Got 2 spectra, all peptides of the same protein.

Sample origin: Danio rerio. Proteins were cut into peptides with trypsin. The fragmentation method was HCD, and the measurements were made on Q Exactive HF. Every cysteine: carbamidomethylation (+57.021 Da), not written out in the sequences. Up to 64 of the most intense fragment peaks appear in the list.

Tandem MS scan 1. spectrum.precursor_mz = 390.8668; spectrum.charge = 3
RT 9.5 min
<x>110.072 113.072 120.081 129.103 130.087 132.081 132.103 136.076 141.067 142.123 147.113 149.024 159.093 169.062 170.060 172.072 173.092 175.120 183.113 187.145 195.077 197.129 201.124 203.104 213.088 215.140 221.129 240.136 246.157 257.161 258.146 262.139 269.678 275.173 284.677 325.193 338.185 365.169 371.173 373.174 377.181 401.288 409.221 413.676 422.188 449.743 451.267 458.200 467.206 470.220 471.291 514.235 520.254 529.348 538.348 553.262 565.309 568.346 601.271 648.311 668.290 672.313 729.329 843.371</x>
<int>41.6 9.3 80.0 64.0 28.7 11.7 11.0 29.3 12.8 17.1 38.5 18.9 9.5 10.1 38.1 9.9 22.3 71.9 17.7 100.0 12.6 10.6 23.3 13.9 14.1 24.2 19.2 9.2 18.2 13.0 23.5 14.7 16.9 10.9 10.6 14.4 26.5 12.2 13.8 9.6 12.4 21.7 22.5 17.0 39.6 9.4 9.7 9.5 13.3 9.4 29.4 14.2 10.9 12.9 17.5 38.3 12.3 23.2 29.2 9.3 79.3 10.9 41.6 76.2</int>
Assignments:
175.120  y_1 +R
377.181  y_3 +SD
514.235  y_4 +H
601.271  y_5 +S
672.313  y_6 +A
729.329  y_7 +G
365.169  y_7^2
843.371  y_8 +N
422.188  y_8^2
215.140  b_2 +IT
413.676  y_8-17^2
470.220  y_9-17^2
520.254  y_10-18^2
197.129  b_2-18
187.145  a_2
110.072  immonium H
Peptide: ITINGASHSDR (0.99)

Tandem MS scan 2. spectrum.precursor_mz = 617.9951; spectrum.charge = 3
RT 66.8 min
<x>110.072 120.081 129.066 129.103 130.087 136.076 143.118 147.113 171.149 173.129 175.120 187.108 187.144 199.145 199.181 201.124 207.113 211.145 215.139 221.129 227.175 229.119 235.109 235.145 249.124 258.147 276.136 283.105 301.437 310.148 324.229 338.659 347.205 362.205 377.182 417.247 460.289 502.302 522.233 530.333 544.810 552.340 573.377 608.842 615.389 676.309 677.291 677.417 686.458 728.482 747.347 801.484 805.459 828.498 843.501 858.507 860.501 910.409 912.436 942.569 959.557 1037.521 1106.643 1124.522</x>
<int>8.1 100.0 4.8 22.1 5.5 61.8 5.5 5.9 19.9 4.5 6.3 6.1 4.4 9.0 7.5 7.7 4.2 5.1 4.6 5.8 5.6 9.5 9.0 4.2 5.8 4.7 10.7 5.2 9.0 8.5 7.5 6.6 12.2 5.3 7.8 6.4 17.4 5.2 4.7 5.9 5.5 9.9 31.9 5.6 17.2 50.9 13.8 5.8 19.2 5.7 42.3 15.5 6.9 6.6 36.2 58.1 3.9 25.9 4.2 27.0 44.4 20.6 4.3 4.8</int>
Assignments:
147.113  y_1 +K
362.205  y_3 +SQ
522.233  y_4 +C
310.148  y_5^2 +P
676.309  y_6 +G
338.659  y_6^2
747.347  y_7 +A
910.409  y_8 +Y
502.302  b_4
615.389  b_5 +L
843.501  b_7 +ID
942.569  b_8 +V
129.103  y_1-18
130.087  y_1-17
258.147  y_2-17
544.810  b_9-17^2
608.842  b_11-17^2
324.229  int. PLL
552.340  int. PLLID
136.076  immonium Y
Peptide: KYPLLIDVYAGPCSQK (0.99)
Probably co-isolated: AGFTGDILLTAR, charge 2, m/z 617.84; its peaks: b_2 129.066, y_1 175.120, b_3 276.136, y_3 347.205, b_4 377.182, y_4 460.289, y_5 573.377, y_6 686.458, y_7 801.484, y_8 858.507, y_9 959.557

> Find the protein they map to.
Acta1 protein (dpp4, B5DDZ4).

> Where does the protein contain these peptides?
ITINGASHSDR (415-425), KYPLLIDVYAGPCSQK (520-535).

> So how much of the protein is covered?
27 of its 742 residues (4%).